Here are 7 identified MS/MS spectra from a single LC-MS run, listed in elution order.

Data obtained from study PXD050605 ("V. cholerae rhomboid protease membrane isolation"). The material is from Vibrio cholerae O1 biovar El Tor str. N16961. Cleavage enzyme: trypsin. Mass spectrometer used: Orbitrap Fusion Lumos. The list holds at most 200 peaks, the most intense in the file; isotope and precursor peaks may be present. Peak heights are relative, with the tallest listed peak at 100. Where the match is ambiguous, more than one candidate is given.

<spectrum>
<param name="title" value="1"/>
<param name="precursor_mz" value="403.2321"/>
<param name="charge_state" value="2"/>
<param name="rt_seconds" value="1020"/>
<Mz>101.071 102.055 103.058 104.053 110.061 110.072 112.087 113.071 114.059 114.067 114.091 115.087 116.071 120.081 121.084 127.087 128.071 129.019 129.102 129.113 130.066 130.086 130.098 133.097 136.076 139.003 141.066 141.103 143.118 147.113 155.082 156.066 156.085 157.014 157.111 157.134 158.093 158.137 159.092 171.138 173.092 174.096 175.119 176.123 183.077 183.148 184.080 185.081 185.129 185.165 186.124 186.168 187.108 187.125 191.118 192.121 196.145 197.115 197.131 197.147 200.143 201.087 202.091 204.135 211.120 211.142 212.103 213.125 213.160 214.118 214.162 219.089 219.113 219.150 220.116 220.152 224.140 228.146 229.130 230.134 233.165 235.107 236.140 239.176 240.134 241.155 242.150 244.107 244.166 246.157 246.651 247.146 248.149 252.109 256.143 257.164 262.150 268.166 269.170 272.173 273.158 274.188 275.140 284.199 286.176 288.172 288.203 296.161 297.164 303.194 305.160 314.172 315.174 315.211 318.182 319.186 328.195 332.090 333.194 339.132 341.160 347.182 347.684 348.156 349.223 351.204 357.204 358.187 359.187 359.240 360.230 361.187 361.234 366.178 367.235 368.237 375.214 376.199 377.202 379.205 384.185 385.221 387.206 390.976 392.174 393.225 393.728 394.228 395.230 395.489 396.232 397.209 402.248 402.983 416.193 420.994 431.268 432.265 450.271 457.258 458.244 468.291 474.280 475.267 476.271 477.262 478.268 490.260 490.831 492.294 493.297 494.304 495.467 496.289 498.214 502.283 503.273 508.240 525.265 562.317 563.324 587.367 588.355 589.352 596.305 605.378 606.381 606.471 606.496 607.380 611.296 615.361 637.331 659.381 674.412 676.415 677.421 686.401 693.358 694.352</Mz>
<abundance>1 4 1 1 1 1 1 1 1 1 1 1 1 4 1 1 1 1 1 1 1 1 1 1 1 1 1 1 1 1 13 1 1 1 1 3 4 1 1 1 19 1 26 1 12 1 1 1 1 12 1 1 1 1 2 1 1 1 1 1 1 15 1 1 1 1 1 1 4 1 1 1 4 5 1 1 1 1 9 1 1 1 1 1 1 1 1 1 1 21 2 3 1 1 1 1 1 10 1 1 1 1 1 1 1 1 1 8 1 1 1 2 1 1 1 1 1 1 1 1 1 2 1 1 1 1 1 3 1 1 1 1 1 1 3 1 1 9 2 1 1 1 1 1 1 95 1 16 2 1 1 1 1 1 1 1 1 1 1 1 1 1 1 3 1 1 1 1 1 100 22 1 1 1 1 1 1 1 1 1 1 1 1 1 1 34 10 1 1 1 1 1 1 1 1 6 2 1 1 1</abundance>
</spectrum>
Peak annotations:
y1 175.12
y2 246.16
y3 393.23
y4 492.29
y4 2+ 246.65
y5 605.38
y5 2+ 303.19
y6 676.42
b2 201.09
b3 314.17
y1-NH3 158.09
y2-H2O 228.15
y2-NH3 229.13
y3-H2O 375.21
y3-NH3 376.20
y4-H2O 474.28
y4-NH3 475.27
y5-NH3 588.36
b2-H2O 183.08
b3-H2O 296.16
a1 102.06
a2 173.09
a3 286.18
int AI-CO 157.13
int AI 185.13
int IV-CO 185.17
int FA-CO 191.12
int IV 213.16
int FA 219.11
int VF-CO 219.15
int VF 247.15
int AIV 284.20
int VFA 318.18
int IVF 360.23
int AIVF 431.27
imm. R-NH3 112.09
imm. F 120.08
imm. R 129.11
a1 iso1 103.06
imm. F iso1 121.08
int AI-CO iso1 158.14
a2 iso1 174.10
y1 iso1 176.12
b2-H2O iso1 184.08
int IV-CO iso1 186.17
int FA-CO iso1 192.12
b2 iso1 202.09
int IV iso1 214.16
int FA iso1 220.12
int VF-CO iso1 220.15
y2-NH3 iso1 230.13
int VF iso1 248.15
b3-H2O iso1 297.16
b3 iso1 315.17
int VFA iso1 319.19
int IVF iso1 361.23
y3-NH3 iso1 377.20
y3 iso1 394.23
y3 iso2 395.23
y3 iso3 396.23
y4-NH3 iso1 476.27
y4 iso1 493.30
y4 iso2 494.30
y5 iso1 606.38
y5 iso2 607.38
y6 iso1 677.42
Possible peptides:
1. EAIVFAR, 0.99

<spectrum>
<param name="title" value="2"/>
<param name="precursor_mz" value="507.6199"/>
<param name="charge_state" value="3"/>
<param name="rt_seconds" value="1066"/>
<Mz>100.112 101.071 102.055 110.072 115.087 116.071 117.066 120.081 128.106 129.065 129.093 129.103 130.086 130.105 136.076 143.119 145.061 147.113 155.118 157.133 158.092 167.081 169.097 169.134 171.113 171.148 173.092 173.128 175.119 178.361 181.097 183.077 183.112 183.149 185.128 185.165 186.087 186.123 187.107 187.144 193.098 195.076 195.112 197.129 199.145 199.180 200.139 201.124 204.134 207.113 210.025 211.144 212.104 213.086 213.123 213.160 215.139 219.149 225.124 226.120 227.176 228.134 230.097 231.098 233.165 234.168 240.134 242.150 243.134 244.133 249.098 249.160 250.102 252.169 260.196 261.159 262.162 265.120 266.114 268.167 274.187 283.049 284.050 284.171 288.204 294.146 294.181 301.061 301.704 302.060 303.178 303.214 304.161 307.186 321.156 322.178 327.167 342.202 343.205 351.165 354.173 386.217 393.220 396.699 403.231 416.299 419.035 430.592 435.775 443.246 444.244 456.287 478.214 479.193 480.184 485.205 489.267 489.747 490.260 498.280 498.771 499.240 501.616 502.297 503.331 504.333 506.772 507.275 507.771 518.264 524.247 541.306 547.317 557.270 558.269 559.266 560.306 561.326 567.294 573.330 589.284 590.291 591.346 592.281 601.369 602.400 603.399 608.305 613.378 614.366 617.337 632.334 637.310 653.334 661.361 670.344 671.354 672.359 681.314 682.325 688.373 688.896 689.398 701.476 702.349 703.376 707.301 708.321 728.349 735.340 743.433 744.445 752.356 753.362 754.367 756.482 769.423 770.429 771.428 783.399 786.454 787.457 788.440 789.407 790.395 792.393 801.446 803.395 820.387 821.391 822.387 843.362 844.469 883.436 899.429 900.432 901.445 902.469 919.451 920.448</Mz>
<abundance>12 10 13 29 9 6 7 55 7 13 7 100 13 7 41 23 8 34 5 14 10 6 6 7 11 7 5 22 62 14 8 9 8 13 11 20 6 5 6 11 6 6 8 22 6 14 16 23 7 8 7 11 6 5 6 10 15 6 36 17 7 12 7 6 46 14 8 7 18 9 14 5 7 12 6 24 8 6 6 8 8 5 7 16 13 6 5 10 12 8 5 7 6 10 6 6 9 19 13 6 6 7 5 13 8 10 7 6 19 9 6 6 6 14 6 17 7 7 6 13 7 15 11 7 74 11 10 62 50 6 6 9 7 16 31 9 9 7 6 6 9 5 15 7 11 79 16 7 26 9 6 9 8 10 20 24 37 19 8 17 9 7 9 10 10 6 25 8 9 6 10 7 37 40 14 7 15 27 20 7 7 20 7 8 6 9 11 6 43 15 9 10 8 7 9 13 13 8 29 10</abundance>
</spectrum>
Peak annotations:
y1 175.12
y2 303.21
y3 416.30
y4 503.33
y4 2+ 252.17
y5 602.40
y5 2+ 301.70
y11 3+ 430.59
y12 2+ 688.90
b2 145.06
b6 592.28
b7 707.30
b8 820.39
b9 919.45
y1-NH3 158.09
y3-NH3 2+ 200.14
y8-H2O 2+ 456.29
a2 117.07
a8 792.39
precursor-H2O 3+ 501.62
y4 iso1 504.33
y5 iso1 603.40
y12 2+ iso1 689.40
b8 iso1 821.39
b8 iso2 822.39
b9 iso1 920.45
Possible peptides:
1. SGSTMKDIVVSIKR, 0.90

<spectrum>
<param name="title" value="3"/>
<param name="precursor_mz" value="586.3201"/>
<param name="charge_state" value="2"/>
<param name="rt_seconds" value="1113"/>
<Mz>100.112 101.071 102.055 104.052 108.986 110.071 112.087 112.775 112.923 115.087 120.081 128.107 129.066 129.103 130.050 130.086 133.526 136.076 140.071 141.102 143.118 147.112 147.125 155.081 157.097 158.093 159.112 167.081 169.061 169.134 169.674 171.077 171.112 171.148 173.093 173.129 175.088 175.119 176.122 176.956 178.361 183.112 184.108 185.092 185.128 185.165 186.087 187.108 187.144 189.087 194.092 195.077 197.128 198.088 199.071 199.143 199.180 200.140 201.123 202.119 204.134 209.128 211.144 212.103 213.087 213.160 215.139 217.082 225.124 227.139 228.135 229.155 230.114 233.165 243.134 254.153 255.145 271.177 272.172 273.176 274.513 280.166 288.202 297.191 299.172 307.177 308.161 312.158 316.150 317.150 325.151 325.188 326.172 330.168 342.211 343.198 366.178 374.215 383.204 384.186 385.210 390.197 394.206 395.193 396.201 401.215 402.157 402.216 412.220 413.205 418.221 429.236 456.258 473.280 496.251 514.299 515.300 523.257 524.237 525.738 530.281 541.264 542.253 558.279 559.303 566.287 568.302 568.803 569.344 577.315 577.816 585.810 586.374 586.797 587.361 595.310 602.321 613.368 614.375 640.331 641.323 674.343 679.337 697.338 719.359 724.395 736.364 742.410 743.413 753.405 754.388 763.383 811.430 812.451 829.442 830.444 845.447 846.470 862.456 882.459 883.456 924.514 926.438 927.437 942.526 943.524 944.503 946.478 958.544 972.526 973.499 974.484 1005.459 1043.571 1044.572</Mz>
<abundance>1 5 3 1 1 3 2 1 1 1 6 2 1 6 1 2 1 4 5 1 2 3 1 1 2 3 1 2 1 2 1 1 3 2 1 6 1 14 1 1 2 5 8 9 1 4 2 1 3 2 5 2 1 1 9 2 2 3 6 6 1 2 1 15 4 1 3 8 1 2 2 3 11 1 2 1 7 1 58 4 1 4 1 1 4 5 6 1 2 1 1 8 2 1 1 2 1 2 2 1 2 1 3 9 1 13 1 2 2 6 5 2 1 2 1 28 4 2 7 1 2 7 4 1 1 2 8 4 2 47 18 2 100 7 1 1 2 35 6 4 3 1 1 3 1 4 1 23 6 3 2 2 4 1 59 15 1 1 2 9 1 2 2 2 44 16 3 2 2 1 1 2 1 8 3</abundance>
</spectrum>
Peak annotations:
y1 175.12
y2 272.17
y3 401.22
y4 514.30
y5 613.37
y6 742.41
y7 829.44
y8 942.53
y9 1043.57
b2 230.11
b3 343.20
y1-NH3 158.09
y2-NH3 255.15
y3-H2O 383.20
y3-NH3 384.19
y6-H2O 724.40
y7-H2O 811.43
y8-H2O 924.51
b2-H2O 212.10
b2-NH3 213.09
b3-H2O 325.19
b3-NH3 326.17
b4-H2O 412.22
b4-NH3 413.21
b5-H2O 541.26
b6-H2O 640.33
b8-H2O 882.46
a1 101.07
a2 202.12
precursor-H2O 2+ 577.32
int LS-CO 173.13
int LS-H2O 183.11
int VI-CO 185.17
int TL-CO 187.14
int SE-CO 189.09
int TL-H2O 197.13
int SE-H2O 199.07
int LS 201.12
int VI 213.16
int TL 215.14
int SE 217.08
int IE-H2O 225.12
int IE 243.13
int LSE-H2O 312.16
int SEV 316.15
int LSE 330.17
int LSEV 429.24
imm. E 102.06
imm. R-NH3 112.09
y1 iso1 176.12
y2 iso1 273.18
y3 iso1 402.22
y4 iso1 515.30
precursor-H2O 2+ iso1 577.82
y5 iso1 614.38
y6 iso1 743.41
y7 iso1 830.44
b8-H2O iso1 883.46
y8 iso1 943.52
y9 iso1 1044.57
Possible peptides:
1. QTLSEVIEPR, 0.99

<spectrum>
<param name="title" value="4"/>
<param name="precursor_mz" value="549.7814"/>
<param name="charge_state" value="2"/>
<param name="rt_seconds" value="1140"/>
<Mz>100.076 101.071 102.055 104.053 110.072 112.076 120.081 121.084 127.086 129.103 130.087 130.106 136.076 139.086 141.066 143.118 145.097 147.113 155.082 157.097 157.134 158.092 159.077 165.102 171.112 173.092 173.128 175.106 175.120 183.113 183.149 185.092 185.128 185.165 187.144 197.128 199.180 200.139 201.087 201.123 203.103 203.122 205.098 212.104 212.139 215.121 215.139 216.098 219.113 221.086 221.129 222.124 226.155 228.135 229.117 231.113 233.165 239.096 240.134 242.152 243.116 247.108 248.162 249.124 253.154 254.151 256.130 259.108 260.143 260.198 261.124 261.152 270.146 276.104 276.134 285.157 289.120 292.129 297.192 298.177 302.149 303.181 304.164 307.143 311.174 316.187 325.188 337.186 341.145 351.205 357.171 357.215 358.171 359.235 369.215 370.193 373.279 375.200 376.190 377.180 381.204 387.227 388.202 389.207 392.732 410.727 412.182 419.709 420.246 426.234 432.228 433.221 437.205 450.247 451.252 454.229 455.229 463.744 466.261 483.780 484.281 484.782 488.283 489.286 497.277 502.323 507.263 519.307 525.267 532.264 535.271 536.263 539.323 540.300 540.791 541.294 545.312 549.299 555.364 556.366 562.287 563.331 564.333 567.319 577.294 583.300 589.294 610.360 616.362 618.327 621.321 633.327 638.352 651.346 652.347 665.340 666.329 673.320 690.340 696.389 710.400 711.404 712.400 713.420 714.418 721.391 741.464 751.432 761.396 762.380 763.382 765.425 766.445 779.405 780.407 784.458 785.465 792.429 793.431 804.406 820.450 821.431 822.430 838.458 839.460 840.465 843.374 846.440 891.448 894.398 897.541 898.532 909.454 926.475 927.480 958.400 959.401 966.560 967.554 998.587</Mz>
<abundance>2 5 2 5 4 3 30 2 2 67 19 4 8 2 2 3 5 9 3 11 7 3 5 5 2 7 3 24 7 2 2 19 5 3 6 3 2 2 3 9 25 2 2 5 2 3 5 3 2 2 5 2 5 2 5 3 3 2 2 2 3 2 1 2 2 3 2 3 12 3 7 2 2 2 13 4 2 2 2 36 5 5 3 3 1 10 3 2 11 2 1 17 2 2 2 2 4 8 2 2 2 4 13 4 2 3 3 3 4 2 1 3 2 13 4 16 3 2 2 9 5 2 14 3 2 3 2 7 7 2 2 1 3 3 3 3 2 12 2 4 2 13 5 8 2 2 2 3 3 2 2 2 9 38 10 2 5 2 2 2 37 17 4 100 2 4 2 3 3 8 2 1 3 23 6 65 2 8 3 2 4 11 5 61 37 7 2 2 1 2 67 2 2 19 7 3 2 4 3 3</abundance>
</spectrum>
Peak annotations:
y1 175.12
y2 304.16
y3 375.20
y4 488.28
y5 651.35
y6 779.41
y7 926.48
y7 2+ 463.74
b2 173.09
y1-NH3 158.09
y3-NH3 358.17
y6-H2O 761.40
y6-NH3 762.38
y6-H2O 2+ 381.20
y7-NH3 909.45
b2-H2O 155.08
b3-H2O 302.15
a2 145.10
imm. Q 101.07
imm. E 102.06
imm. F 120.08
imm. Y 136.08
imm. F iso1 121.08
y4 iso1 489.29
y5 iso1 652.35
y6-NH3 iso1 763.38
y6 iso1 780.41
y7 iso1 927.48
Possible peptides:
1. ATFQYLAER, 0.99
Probably co-isolated: MKQFIFGAR (2+), giving b2 260.14, b3 388.20, y4 450.25, b4 535.27, y5 563.33, y6 710.40, y7 838.46

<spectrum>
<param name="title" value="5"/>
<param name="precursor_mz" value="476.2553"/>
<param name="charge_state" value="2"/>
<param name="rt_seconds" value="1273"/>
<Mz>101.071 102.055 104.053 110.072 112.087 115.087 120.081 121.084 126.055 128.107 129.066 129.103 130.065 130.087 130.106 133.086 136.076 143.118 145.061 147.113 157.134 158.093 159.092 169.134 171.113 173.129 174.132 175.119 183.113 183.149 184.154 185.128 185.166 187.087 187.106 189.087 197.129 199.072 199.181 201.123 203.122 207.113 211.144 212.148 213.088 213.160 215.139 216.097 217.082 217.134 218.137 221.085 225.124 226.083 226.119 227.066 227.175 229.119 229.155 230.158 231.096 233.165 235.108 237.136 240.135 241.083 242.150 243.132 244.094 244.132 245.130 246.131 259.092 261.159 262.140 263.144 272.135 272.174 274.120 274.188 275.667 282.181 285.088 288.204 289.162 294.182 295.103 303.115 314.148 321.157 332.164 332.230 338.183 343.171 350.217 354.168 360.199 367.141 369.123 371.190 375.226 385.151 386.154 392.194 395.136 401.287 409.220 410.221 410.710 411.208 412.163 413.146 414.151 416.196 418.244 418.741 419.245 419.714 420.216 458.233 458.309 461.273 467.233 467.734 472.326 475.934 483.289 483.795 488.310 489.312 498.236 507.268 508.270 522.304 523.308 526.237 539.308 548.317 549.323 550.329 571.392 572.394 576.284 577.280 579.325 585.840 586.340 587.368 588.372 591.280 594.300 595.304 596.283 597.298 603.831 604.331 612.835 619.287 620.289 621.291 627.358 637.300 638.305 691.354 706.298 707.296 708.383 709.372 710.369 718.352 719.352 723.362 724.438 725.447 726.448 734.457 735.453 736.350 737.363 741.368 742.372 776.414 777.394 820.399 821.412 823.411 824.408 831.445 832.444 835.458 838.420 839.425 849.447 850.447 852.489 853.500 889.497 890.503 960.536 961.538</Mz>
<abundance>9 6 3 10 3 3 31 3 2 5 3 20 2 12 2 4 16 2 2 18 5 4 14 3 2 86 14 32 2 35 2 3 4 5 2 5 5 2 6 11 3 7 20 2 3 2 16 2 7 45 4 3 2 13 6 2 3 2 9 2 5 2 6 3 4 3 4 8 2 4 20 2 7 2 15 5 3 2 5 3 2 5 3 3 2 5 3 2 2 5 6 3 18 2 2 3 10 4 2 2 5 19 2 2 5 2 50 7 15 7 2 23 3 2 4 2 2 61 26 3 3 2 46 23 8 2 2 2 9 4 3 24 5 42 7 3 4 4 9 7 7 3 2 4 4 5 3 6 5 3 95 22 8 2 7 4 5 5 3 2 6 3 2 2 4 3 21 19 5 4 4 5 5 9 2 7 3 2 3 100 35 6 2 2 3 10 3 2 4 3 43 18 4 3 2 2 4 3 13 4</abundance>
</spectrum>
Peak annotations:
y1 175.12
y2 289.16
y3 360.20
y4 507.27
y5 594.30
y6 741.37
y6 2+ 371.19
y7 838.42
y7 2+ 419.71
b2 211.14
b7 777.39
y1-NH3 158.09
y2-NH3 272.14
y3-NH3 343.17
y5-H2O 576.28
y6-H2O 723.36
y7-H2O 2+ 410.71
a2 183.15
imm. R-NH3 112.09
imm. F 120.08
imm. F iso1 121.08
a2 iso1 184.15
b2 iso1 212.15
y7-H2O 2+ iso1 411.21
y7 2+ iso1 420.22
y4 iso1 508.27
y5 iso1 595.30
y6 iso1 742.37
y7 iso1 839.43
Possible peptides:
1. LPFSFANR, 0.99

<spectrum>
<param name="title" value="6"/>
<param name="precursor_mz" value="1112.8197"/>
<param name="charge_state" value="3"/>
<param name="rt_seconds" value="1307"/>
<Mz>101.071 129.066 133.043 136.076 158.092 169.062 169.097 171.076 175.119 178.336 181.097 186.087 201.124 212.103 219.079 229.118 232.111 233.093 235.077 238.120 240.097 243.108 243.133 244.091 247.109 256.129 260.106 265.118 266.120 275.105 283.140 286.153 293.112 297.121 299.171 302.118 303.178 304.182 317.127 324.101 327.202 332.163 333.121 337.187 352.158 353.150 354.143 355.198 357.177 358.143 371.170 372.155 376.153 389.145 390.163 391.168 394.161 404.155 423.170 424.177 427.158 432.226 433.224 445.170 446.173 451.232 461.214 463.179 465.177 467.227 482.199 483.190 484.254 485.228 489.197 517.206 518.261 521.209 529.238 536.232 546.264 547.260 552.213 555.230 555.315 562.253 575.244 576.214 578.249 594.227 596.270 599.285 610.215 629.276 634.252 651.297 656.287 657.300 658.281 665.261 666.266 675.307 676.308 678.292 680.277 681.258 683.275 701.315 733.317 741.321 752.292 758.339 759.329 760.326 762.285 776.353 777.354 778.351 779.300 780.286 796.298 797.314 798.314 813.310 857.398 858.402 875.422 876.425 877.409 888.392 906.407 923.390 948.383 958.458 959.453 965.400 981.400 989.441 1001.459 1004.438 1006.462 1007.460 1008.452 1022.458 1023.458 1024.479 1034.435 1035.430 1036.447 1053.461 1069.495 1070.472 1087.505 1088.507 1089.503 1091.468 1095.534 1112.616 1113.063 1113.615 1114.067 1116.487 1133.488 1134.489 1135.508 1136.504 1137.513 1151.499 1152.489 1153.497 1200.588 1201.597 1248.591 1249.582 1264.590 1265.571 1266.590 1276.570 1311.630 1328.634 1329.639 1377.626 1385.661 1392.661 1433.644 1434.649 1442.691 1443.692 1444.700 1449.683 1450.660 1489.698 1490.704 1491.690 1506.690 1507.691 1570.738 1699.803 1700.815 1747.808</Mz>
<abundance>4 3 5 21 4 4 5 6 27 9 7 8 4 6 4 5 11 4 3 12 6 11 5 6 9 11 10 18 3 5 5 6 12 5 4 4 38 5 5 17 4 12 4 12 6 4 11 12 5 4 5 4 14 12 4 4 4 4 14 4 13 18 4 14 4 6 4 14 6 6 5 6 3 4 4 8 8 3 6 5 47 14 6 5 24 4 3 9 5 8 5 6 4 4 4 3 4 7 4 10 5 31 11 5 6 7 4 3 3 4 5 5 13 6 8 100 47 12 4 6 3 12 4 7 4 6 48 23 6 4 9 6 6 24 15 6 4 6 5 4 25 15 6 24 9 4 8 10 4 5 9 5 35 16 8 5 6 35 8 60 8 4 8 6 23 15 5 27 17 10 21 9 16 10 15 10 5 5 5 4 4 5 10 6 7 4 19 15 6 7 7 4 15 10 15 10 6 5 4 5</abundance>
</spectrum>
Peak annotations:
y1 175.12
y2 303.18
y3 432.23
y4 546.26
y5 675.31
y6 776.35
y7 875.42
y8 1022.46
y10 1264.59
y13 1506.69
b2 293.11
b3 394.16
b6 683.28
b7 797.31
b9 965.40
b11 1151.50
y1-NH3 158.09
y2-NH3 286.15
y4-NH3 529.24
y5-H2O 657.30
y5-NH3 658.28
y6-H2O 758.34
y6-NH3 759.33
y7-NH3 858.40
y8-CH4SO 958.46
y8-H2O 1004.44
y9-CH4SO 1087.51
y10-CH4SO 1200.59
y12-CH4SO 1385.66
y13-CH4SO 1442.69
y14-CH4SO 1570.74
b2-H2O 275.11
b3-H2O 376.15
b4-H2O 463.18
b5-H2O 594.23
b6-H2O 665.26
b7-H2O 779.30
b7-NH3 780.29
b9-NH3 948.38
b10-H2O 1034.44
b11-H2O 1133.49
a2 265.12
int PA 169.10
int AN 186.09
int VT 201.12
int NP 212.10
int SM 219.08
int VE 229.12
int C(cam)V-CO 232.11
int PAS-H2O 238.12
int QGG 243.11
int LE 243.13
int EN 244.09
int PAS 256.13
int C(cam)V 260.11
int ANP 283.14
int GQL 299.17
int MAN 317.13
int YC(cam) 324.10
int PASV 355.20
int VEQ 357.18
int QGGQ 371.17
int TSMA 391.17
int VYC(cam) 423.17
int YTSM 483.19
int C(cam)VEQ 517.21
int PASVY 518.26
int YC(cam)VE 552.21
int PASVYC(cam) 678.29
imm. Q 101.07
imm. C(cam) 133.04
imm. Y 136.08
a2 iso1 266.12
y2 iso1 304.18
int VYC(cam) iso1 424.18
b6-H2O iso1 666.27
y5 iso1 676.31
y6-NH3 iso1 760.33
y6 iso1 777.35
b7 iso1 798.31
y7 iso1 876.43
y8-CH4SO iso1 959.45
y8 iso1 1023.46
b10-H2O iso1 1035.43
y9-CH4SO iso1 1088.51
y9-CH4SO iso2 1089.50
b11-H2O iso1 1134.49
y10-CH4SO iso1 1201.60
y13-CH4SO iso1 1443.69
y13-CH4SO iso2 1444.70
y13 iso1 1507.69
Possible peptides:
1. EYTSMANPASVYC(cam)VEQGGQLEM(ox)VTENEQR, 0.99

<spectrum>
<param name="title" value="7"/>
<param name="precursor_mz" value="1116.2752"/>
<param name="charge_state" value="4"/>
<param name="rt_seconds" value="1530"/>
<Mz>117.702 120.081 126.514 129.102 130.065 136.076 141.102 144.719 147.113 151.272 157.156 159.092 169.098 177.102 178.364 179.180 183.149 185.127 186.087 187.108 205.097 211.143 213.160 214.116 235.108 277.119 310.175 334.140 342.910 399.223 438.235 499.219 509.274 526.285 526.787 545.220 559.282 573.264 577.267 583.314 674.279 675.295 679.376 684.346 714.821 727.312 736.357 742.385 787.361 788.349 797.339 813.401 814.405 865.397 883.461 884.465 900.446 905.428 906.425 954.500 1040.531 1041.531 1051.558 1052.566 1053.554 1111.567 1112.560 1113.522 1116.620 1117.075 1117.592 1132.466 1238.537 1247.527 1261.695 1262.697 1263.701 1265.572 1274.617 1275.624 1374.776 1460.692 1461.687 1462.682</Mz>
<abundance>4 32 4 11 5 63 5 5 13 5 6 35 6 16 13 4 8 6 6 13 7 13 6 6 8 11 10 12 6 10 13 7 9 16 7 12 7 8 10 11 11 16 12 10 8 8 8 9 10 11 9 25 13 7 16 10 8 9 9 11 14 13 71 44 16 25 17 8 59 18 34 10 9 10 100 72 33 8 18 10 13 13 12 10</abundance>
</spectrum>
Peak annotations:
y1 147.11
y2 310.18
y5 583.31
y6 684.35
y7 813.40
y9 1040.53
y10 1111.57
y11 1274.62
y12 1460.69
b6 674.28
b7 787.36
y1-H2O 129.10
imm. F 120.08
imm. Y 136.08
imm. W 159.09
y7 iso1 814.41
y9 iso1 1041.53
y10 iso1 1112.56
y11 iso1 1275.62
y12 iso1 1461.69
y12 iso2 1462.68
Possible peptides:
1. LDDSWGLAANVGFDYMLNDSWFLNASVWYANIETTATYK, 0.90